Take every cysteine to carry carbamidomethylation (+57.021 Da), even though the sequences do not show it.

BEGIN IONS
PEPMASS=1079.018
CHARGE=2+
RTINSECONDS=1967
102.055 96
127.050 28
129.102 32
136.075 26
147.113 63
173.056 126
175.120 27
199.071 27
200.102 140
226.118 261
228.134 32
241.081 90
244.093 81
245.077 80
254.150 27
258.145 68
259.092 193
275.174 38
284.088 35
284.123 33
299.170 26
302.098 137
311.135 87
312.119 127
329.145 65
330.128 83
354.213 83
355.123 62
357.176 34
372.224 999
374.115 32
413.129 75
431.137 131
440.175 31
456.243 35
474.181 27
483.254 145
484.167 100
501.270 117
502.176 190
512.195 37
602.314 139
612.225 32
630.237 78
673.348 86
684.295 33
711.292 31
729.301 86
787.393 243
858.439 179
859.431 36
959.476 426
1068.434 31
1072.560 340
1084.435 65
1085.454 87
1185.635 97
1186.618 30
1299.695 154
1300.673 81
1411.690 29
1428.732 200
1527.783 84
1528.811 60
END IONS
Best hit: GDEEAQVENLITANATEPQK
Confidence in the match: 0.99
Next best: -
Modifications: none; Chemical formula: C89H145N25O37; Source protein: FXYD domain-containing ion transport regulator 6 (FXYD6, Q9H0Q3); Species: Homo sapiens; Measured neutral mass: 2156.021 Da
Peak identities:
372.224: y3
959.476: y9
1072.560: y10
226.118: int. PQ
787.393: y7
1428.732: y13
259.092: int. EE
502.176: b5
858.439: y8
1299.695: y12
483.254: y4-H2O
200.102: int. AQ
602.314: y5
302.098: b3
431.137: b4
312.119: int. EEA-H2O
173.056: b2
501.270: y4
484.167: b5-H2O
1185.635: y11
102.055: E immonium
241.081: int. EE-H2O
311.135: int. EAQ-H2O
1085.454: b10
673.348: y6
729.301: b7
1527.783: y14
330.128: int. EEA
354.213: y3-H2O
244.093: int. EN
245.077: int. DE
630.237: b6
413.129: b4-H2O
258.145: y2-NH3
329.145: int. EAQ
147.113: y1
275.174: y2
284.088: b3-H2O
456.243: int. VENL
357.176: int. QVE
612.225: b6-H2O
129.102: y1-H2O
228.134: int. QV
1068.434: b10-NH3
711.292: b7-H2O
1411.690: y13-NH3
474.181: a5
299.170: int. AQV

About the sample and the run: Sampled organism(s): Homo sapiens. Conditions of this sample: run type: fraction series; material: post-mortem brain tissue; clinical group: dementia; fraction: ERLIC fraction 15. The data were collected using HCD fragmentation.